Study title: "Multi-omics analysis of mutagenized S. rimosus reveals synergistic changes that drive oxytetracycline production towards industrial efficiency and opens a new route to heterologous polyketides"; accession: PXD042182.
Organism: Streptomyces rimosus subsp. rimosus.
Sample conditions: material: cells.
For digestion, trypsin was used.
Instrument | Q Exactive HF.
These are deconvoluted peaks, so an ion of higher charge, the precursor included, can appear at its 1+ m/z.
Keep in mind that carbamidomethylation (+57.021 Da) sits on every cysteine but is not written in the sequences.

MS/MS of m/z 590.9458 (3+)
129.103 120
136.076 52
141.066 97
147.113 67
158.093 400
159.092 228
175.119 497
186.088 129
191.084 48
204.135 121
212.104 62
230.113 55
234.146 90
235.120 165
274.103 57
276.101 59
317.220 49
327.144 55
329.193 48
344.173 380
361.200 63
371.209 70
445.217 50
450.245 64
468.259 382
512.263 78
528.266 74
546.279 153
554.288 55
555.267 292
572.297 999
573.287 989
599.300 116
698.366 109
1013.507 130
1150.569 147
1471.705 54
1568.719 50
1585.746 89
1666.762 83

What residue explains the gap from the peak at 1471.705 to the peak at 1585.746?
Subtraction gives 114.041, which matches the residue mass of asparagine (N) (114.043).

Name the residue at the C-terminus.
K, lysine.

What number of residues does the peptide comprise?
Number of residues: 16.

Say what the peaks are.
147.113 y1+ +K, 234.146 y2+ +S, 371.209 y3+ +H, 468.259 y4+ +P, 599.300 y5+ +M, 698.366 y6+ +V, 1013.507 y9+ +DTV, 1150.569 y10+ +H, 1471.705 y13+ +SAY, 1585.746 y14+ +N, 186.088 b2+ +NA, 129.103 y1-H2O+, 450.245 y4-H2O+, 1568.719 y14-NH3+, 158.093 a2+, 136.076 immonium Y

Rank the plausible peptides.
NANSAYHDTVVMPHSK (0.99)

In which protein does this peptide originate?
Small ribosomal subunit protein uS8 (rpsH, A0ABY3Z466), residues 16 to 31.

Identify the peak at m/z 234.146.
That's y2+ at m/z 234.146, in other words the last 2 residues (SK), charge 1+.